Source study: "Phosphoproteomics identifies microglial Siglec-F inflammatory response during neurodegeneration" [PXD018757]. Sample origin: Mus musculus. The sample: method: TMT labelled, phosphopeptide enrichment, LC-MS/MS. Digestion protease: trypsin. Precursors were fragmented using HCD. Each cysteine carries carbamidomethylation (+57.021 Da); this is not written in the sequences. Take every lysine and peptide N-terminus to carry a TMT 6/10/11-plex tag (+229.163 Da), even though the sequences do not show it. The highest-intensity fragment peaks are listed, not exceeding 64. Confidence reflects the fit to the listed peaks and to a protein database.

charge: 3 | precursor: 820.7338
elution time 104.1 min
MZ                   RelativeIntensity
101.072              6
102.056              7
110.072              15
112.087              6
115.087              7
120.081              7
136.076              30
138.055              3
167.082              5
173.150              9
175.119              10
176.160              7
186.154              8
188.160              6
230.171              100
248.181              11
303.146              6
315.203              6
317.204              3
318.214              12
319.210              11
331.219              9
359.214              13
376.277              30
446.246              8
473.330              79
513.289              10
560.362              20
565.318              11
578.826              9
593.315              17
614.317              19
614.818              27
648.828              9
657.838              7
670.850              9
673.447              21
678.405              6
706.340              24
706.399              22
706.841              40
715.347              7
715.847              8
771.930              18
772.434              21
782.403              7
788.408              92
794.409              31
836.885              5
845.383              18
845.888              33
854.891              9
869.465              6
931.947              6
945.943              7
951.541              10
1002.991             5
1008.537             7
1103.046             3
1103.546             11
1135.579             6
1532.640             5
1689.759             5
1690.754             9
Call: ESFLYRSDS(+79.97)DYDLSPK
Posterior probability: 98%
Elemental formula: C101[13C]8H165N22[15N]2O38P; Mass error: +5.4 ppm; Explained intensity: 61%; Bonds covered: 12 of 15; Precursor neutral mass: 2459.180 Da; Order taken from the database: S7-D8, S9-D10, Y11-D12
What each peak is: y1+ +K (376.277); y2+ +P (473.330); y3+ +S (560.362); y4+ +L (673.447); y6+ +YD (951.541); b1+ +E (359.214); b2+ +S (446.246); b3+ +F (593.315); b4+ +L (706.399); b5+ +Y (869.465); b6++ +R (513.289); b8++ +SD (614.317); y8-H3PO4+ (1135.579); b6-NH3+ (1008.537); b9-H3PO4++ (648.828); b10-H3PO4++ (706.340); b12-H3PO4+ (1689.759); b12-H3PO4++ (845.383); a1+ (331.219); a3+ (565.318); a4+ (678.405); imm. E (102.056); imm. R-NH3 (112.087); imm. F (120.081); imm. Y (136.076); whole tag (230.171); b8++ isotope (614.818); b10-H3PO4++ isotope (706.841); b12-H3PO4++ isotope (845.888); b12-H3PO4+ isotope (1690.754)